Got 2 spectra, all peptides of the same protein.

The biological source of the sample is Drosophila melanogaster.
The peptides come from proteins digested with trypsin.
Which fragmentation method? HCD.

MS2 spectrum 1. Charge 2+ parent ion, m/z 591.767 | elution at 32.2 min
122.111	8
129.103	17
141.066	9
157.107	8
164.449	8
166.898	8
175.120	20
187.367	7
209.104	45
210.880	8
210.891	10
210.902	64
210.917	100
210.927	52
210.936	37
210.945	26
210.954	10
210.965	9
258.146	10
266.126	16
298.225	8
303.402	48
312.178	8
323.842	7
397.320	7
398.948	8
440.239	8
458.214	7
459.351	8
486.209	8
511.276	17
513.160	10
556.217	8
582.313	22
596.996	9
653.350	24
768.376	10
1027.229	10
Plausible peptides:
1. AGGDNDAAAQHR (secure)
Peak assignments: 653.350 (y6+), 582.313 (y5+), 175.120 (y1+), 511.276 (y4+), 513.160 (b6-NH3+), 768.376 (y7+), 312.178 (y2+), 157.107 (y1-H2O+), 440.239 (y3+)

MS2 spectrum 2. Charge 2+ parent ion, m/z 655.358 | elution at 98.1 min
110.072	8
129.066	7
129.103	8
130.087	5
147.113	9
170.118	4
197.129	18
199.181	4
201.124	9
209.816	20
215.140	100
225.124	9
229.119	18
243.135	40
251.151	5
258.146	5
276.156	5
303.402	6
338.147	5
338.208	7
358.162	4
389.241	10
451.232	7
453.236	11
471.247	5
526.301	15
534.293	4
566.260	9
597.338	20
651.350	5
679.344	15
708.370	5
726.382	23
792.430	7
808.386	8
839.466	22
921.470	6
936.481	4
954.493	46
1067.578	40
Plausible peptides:
1. EIIDLEAHLEK (secure)
Peak assignments: 215.140 (a2+), 954.493 (y8+), 243.135 (b2+), 1067.578 (y9+), 726.382 (y6+), 839.466 (y7+), 597.338 (y5+), 229.119 (int(ID)), 526.301 (y4+), 453.236 (b4-H2O+), 389.241 (y3+), 201.124 (int(ID-CO)), 225.124 (b2-H2O+), 147.113 (y1+), 110.072 (imm H), 129.103 (y1-H2O+), 451.232 (int(LEAH)), 338.208 (b3-H2O+), 921.470 (b8+), 251.151 (int(HL)), 471.247 (b4+), 258.146 (y2-H2O+), 130.087 (y1-NH3+), 276.156 (y2+), 708.370 (y6-H2O+), 338.147 (int(EAH)), 358.162 (int(DLE)), 936.481 (y8-H2O+), 534.293 (y9++)

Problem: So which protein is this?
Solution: V-type proton ATPase subunit a (Vha100-2, Q9VE75).

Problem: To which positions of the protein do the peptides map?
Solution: EIIDLEAHLEK (94-104), AGGDNDAAAQHR (154-165).

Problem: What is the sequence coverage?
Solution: Of 834 residues, they cover 23 (3%).